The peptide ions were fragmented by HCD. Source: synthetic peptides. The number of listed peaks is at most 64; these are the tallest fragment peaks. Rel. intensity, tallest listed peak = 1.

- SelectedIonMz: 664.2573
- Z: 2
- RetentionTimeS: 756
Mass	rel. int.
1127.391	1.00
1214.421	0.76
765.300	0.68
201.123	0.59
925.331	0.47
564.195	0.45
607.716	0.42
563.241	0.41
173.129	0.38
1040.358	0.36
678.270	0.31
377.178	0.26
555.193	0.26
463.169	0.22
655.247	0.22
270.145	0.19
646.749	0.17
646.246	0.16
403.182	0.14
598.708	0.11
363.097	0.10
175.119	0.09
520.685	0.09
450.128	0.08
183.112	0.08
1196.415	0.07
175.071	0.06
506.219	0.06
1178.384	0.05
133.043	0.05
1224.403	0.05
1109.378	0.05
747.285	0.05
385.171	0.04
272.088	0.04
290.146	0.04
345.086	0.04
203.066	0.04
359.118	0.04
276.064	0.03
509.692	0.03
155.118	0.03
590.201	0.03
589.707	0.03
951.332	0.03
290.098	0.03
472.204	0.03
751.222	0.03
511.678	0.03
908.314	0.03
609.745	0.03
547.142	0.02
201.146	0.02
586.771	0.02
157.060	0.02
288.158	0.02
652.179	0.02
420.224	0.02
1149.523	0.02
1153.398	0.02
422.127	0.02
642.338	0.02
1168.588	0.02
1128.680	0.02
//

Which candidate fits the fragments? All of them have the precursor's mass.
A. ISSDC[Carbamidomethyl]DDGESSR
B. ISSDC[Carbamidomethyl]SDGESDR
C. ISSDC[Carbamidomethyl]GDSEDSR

ISSDC[Carbamidomethyl]SDGESDR (B).

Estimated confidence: 99%
What each peak is: 175.119 -> y1, 290.146 -> y2, 377.178 -> y3, 506.219 -> y4, 563.241 -> y5, 678.270 -> y6, 765.300 -> y7, 925.331 -> y8, 463.169 -> y8^2, 1040.358 -> y9, 520.685 -> y9^2, 1127.391 -> y10, 564.195 -> y10^2, 1214.421 -> y11, 607.716 -> y11^2, 201.123 -> b2, 288.158 -> b3, 403.182 -> b4, 951.332 -> b9, 1153.398 -> b11, 747.285 -> y7-H2O, 908.314 -> y8-NH3, 511.678 -> y9-H2O^2, 1109.378 -> y10-H2O, 555.193 -> y10-H2O^2, 1196.415 -> y11-H2O, 598.708 -> y11-H2O^2, 183.112 -> b2-H2O, 270.145 -> b3-H2O, 385.171 -> b4-H2O, 173.129 -> a2, 655.247 -> parent-H2O^2, 157.060 -> int(SS-H2O), 175.071 -> int(SS), 203.066 -> int(SD), 272.088 -> int(SSD-H2O), 276.064 -> int(DC[Carbamidomethyl]), 290.098 -> int(SSD), 345.086 -> int(SDC[Carbamidomethyl]-H2O), 363.097 -> int(SDC[Carbamidomethyl]), 450.128 -> int(SSDC[Carbamidomethyl]), 133.043 -> C(cam) immonium